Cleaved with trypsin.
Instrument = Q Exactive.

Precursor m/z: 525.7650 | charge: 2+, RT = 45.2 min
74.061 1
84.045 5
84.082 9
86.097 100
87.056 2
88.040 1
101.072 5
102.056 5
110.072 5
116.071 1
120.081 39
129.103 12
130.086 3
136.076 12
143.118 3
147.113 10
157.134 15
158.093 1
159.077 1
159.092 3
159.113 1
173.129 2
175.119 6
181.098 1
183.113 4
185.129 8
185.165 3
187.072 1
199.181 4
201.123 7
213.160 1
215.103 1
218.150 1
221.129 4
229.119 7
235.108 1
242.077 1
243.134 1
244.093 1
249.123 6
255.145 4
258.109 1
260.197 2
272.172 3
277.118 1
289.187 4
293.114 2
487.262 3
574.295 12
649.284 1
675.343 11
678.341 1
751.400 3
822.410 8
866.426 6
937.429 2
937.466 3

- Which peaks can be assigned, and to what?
  175.12 y1 +R, 272.17 y2 +P, 487.26 y4 +TN, 574.30 y5 +S, 675.34 y6 +T, 822.41 y7 +F, 229.12 b2 +LD, 158.09 y1-NH3, 255.15 y2-NH3, 201.12 a2, 221.13 FT-CO internal, 249.12 FT internal, 74.06 Imm-T, 86.10 Imm-L/I, 87.06 Imm-N, 88.04 Imm-D, 120.08 Imm-F

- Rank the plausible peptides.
  LDFTSTNPR - near certain
Apparently also in the isolation window: IADGYELAAK, 2+, precursor 525.78. Ions: 147.11 y1, 185.13 b2, 218.15 y2, 289.19 y3, 649.28 b6, 751.40 y7, 866.43 y8, 937.47 y9